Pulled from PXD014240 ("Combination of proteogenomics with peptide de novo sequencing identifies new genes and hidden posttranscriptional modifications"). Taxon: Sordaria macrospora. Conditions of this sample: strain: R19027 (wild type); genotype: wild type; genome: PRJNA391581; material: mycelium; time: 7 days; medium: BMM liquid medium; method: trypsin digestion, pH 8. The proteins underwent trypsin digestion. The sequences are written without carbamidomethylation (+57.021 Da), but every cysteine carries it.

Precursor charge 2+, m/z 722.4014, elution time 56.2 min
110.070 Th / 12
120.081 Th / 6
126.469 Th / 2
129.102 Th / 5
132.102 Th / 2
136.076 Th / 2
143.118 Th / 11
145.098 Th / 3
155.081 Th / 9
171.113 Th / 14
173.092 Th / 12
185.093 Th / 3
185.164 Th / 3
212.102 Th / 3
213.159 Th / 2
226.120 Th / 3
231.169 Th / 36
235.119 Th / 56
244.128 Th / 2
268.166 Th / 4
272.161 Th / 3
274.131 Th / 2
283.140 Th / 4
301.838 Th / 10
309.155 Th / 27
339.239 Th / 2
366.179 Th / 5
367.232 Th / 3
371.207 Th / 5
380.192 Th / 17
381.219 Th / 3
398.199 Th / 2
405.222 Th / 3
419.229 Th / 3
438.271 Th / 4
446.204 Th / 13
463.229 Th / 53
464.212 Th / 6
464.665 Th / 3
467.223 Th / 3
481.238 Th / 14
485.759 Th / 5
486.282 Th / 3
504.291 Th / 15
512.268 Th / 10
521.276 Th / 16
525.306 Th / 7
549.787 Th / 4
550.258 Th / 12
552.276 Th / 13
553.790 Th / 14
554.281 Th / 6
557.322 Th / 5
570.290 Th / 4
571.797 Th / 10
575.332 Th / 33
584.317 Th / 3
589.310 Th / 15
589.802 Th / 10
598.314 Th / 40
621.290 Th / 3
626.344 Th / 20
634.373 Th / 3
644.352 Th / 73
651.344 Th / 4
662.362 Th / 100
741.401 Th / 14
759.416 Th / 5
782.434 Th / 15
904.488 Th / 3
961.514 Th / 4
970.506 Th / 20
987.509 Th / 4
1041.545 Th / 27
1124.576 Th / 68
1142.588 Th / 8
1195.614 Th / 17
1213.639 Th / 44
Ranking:
  HPGLVASPPNATAVL (0.99)
Precursor error: +0.1 ppm
Bonds covered: 11 of 14
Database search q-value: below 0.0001
Protein: Cyclase (SMACR_03917, A0A8S9A343)
Species: Sordaria macrospora
Residues the ladder does not order: H1-P2, G3-L4, P9-N10
Identified fragments: 110.070 H immonium | 132.102 y1 | 143.118 internal GL-CO | 145.098 internal AT-CO | 155.081 internal PG | 171.113 internal GL | 173.092 internal AT | 185.093 internal SP | 212.102 internal PN | 213.159 y2-H2O | 226.120 internal ATA-H2O | 231.169 y2 | 235.119 b2 | 244.128 internal ATA | 268.166 internal PGL | 272.161 internal TAV | 274.131 b3-H2O | 283.140 internal PNA | 309.155 internal PPN | 367.232 internal PGLV | 371.207 b8-H2O++ | 380.192 internal PPNA | 405.222 b4 | 438.271 internal PGLVA | 481.238 internal PPNAT | 485.759 b10++ | 486.282 b5-H2O | 504.291 b5 | 512.268 b11-H2O++ | 521.276 b11++ | 552.276 internal PPNATA | 557.322 b6-H2O | 571.797 b12++ | 575.332 b6 | 598.314 b13-H2O++ | 644.352 b7-H2O | 662.362 b7 | 741.401 b8-H2O | 759.416 b8 | 782.434 y8 | 970.506 b10 | 1041.545 b11 | 1124.576 b12-H2O | 1142.588 b12 | 1195.614 b13-H2O | 1213.639 b13